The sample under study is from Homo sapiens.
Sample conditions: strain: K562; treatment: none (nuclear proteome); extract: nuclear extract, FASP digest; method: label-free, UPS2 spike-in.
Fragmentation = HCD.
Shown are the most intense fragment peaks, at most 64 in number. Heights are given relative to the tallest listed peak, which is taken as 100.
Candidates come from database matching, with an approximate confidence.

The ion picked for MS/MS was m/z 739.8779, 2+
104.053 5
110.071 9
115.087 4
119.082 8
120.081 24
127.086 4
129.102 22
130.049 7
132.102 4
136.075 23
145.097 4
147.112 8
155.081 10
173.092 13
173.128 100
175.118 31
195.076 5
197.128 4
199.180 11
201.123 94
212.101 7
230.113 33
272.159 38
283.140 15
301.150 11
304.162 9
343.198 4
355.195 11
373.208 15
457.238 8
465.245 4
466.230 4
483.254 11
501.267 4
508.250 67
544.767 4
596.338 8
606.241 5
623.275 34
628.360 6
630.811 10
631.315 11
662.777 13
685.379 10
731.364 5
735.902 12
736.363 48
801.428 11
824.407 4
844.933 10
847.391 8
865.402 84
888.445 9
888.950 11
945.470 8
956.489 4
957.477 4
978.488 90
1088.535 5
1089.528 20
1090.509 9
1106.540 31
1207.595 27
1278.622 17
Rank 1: SLATQLELDGFER, high
Modified residues: none
Elemental formula: C64H103N17O23
Error: -0.0 ppm
Protein's organism: Homo sapiens
Observed mass: 1477.741 Da
Order not shown by the fragments: S1-L2, G10-F11
Explained peaks:
173.128 → a2+
201.123 → b2+
978.488 → y8+
865.402 → y7+
508.250 → y4+
736.363 → y6+
272.159 → b3+
623.275 → y5+
230.113 → int(TQ)
1106.540 → y9+
175.118 → y1+
1207.595 → y10+
120.081 → immonium F
1089.528 → y9-NH3+
1278.622 → y11+
283.140 → int(ATQ-H2O)
373.208 → b4+
173.092 → int(AT)
355.195 → b4-H2O+
483.254 → b5-H2O+
631.315 → y11-H2O++ iso1
301.150 → int(ATQ)
155.081 → int(AT-H2O)
630.811 → y11-H2O++
304.162 → y2+
847.391 → y7-H2O+
596.338 → b6-H2O+
212.101 → int(TQ-H2O)
1088.535 → y9-H2O+
731.364 → parent-NH3++
145.097 → int(AT-CO)
544.767 → y9-H2O++
501.267 → b5+
343.198 → int(TQL)